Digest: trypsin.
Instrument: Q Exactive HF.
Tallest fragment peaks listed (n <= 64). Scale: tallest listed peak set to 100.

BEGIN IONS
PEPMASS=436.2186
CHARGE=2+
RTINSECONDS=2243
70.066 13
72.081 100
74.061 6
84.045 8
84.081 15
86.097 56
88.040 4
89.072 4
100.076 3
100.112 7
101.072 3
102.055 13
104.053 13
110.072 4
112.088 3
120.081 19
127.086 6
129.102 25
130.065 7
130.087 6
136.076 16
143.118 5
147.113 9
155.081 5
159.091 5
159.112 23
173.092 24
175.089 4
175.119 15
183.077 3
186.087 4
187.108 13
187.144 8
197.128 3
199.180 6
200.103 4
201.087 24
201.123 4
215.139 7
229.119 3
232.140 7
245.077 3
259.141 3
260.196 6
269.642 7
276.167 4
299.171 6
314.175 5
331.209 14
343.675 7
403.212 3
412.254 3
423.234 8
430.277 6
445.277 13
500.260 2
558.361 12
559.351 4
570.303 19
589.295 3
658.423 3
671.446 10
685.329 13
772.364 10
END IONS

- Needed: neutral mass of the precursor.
  Applying (m/z − 1.00728) × 2 yields 870.423 Da.

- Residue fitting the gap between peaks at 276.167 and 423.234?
  It works out to 147.067, which fits phenylalanine (F) (residue mass 147.068).

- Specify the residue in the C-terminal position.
  Arginine, symbol R.

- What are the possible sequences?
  {"VSDFFTR": "99%"}

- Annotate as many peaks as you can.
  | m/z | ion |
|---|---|
| 72.081 | imm V |
| 74.061 | imm T |
| 88.040 | imm D |
| 112.088 | imm R-NH3 |
| 120.081 | imm F |
| 159.112 | a2 |
| 175.119 | y1 |
| 187.108 | b2 |
| 259.141 | y2-NH3 |
| 276.167 | y2 |
| 423.234 | y3 |
| 570.303 | y4 |
| 685.329 | y5 |
| 772.364 | y6 |

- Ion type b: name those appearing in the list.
  b2.

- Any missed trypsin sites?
  Zero.

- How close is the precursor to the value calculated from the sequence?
  By calculation the m/z is 436.2191, which means an error of -1.1 ppm.

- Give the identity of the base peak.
  The annotation at m/z 72.081 is imm V, which stands for the immonium ion of valine.